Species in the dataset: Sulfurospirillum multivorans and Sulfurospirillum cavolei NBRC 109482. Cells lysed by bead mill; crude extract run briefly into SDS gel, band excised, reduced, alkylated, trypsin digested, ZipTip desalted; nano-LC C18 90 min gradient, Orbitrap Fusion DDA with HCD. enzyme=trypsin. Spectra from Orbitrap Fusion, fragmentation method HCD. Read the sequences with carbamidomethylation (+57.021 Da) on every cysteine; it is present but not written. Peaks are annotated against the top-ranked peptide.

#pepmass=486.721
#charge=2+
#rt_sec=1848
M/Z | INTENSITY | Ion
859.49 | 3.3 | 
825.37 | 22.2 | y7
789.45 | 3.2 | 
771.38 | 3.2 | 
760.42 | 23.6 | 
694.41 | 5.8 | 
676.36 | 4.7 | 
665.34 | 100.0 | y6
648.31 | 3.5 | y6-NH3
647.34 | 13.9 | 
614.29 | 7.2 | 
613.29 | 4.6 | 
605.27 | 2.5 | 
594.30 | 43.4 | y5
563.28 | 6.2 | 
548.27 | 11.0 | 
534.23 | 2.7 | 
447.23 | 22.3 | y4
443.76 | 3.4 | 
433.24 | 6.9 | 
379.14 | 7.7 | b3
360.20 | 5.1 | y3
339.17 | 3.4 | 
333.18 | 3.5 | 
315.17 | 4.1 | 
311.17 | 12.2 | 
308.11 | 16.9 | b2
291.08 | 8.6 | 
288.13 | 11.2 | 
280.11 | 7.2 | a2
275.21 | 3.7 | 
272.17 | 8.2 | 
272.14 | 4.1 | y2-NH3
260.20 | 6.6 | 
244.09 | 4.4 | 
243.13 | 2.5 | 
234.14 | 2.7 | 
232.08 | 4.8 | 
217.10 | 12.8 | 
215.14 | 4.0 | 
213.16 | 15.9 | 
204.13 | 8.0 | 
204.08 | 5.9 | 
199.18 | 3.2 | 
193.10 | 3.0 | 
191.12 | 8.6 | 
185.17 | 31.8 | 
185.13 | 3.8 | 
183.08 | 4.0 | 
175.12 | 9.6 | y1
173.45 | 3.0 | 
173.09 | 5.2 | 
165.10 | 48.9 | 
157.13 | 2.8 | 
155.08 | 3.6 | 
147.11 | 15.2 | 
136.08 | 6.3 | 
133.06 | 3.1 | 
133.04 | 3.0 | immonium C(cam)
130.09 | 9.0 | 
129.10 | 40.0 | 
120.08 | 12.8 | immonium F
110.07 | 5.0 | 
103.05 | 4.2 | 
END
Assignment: FCAFSANR [almost certain]
PTMs: only the fixed ones | Calculated monoisotopic mass: 971.4283 Da | Explained intensity: 38% | Backbone bonds with an ion: 6 of 7 | From protein: Aminodeoxyfutalosine synthase (mqnE, A0AA86ANN0) | Protein positions: 65-72 | Taxon: Sulfurospirillum multivorans